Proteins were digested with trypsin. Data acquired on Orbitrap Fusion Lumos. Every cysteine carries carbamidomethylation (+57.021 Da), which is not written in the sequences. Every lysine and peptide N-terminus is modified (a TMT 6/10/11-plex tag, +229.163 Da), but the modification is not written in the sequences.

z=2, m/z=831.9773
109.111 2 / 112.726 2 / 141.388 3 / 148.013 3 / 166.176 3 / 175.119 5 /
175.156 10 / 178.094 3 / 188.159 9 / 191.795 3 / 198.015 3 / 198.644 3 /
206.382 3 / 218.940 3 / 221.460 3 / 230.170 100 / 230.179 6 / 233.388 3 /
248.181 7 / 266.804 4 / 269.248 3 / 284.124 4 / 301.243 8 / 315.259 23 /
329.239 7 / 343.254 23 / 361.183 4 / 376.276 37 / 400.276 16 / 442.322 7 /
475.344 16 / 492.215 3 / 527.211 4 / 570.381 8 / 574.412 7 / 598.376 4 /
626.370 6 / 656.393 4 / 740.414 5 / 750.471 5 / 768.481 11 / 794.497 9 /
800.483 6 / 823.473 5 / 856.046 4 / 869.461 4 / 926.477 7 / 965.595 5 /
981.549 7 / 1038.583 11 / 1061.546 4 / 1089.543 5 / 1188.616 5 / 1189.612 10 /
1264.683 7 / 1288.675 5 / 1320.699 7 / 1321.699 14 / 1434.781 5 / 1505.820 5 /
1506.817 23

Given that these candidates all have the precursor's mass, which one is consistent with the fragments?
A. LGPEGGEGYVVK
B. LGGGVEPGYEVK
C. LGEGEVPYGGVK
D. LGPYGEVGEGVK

(A)
Match counts for b and y ions: 13 for A, 6 for B, 6 for C and 6 for D.

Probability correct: 0.99
Matched peaks:
* 230.170 = tag ion
* 284.124 = internal GPE
* 315.259 = a1+
* 343.254 = b1+
* 376.276 = y1+
* 400.276 = b2+
* 475.344 = y2+
* 527.211 = internal PEGGEG
* 574.412 = y3+
* 598.376 = a4+
* 626.370 = b4+
* 740.414 = b6+
* 794.497 = y5+
* 869.461 = b7+
* 926.477 = b8+
* 1061.546 = a9+
* 1089.543 = b9+
* 1188.616 = b10+
* 1320.699 = y11+